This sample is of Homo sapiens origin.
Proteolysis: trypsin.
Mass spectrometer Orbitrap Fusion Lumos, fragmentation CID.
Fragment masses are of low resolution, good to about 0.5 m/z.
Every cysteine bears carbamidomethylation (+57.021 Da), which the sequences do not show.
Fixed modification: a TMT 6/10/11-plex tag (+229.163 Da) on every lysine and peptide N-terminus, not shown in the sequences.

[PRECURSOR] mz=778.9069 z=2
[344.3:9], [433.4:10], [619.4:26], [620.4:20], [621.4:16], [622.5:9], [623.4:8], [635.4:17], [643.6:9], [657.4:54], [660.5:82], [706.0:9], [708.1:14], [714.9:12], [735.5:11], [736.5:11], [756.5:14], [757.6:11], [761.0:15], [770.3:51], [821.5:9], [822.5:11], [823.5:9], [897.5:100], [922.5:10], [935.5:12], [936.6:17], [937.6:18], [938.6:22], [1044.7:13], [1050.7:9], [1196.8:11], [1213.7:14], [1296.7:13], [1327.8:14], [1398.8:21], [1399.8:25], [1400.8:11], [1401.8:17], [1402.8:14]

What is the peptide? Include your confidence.
NYQFDFLRPQ
Match probability: 0.99
Other contenders: none

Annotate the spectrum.
344.3 = b1 | 635.4 = b3 | 657.4 = b8²⁺ | 660.5 = y5 | 706.0 = b9²⁺ | 770.3 = prec-H2O²⁺ | 897.5 = b5 | 922.5 = y7 | 1044.7 = b6 | 1050.7 = y8 | 1213.7 = y9 | 1296.7 = b8-NH3

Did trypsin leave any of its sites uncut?
None were missed.